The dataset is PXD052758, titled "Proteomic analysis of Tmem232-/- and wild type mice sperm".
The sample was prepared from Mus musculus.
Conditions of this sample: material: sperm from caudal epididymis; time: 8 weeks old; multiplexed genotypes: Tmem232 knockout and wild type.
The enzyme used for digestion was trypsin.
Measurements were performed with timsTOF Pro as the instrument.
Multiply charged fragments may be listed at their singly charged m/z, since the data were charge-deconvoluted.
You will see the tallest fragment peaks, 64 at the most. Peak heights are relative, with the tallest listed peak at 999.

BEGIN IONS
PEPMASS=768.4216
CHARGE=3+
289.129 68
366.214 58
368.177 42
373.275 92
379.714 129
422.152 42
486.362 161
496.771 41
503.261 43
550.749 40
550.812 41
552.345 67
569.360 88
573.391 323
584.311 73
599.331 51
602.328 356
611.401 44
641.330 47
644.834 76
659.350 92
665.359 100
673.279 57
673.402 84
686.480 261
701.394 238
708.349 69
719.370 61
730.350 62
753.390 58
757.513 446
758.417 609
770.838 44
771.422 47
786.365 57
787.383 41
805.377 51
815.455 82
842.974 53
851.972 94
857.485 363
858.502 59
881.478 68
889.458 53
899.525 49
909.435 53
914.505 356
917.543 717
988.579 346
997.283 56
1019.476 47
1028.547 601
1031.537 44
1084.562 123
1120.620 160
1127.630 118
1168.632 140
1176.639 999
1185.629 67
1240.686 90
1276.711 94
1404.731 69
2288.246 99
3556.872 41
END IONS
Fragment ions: b2 at 289.129 | y3 at 373.275 | b7++ at 379.714 | y4 at 486.362 | b4 at 503.261 | y5 at 573.391 | b5-H2O at 584.311 | b5 at 602.328 | a6 at 673.402 | y6 at 686.480 | b6 at 701.394 | y7 at 757.513 | b7 at 758.417 | b8 at 857.485 | y8-H2O at 899.525 | b9 at 914.505 | y8 at 917.543 | y9 at 988.579 | b10 at 1028.547 | y11 at 1176.639
Interpretation: C(+57.02)KITVVGVGNVGMAC(+57.02)AISILLK
Chance of being right: 99%
Other candidates: none in contention
PTMs: carbamidomethylation on C1 and carbamidomethylation on C15
Molecular formula: C100H179N27O28S3
Calculated mass: 2302.2575 Da
Intensity explained: 68%
Bond coverage: 16 of 21
Source protein: L-lactate dehydrogenase C chain (Ldhc, P00342)
Protein's organism: Mus musculus
Measured neutral mass: 2302.243 Da
Residues whose order the peaks leave open: C1-K2, I3-T4, G12-M13, L20-K22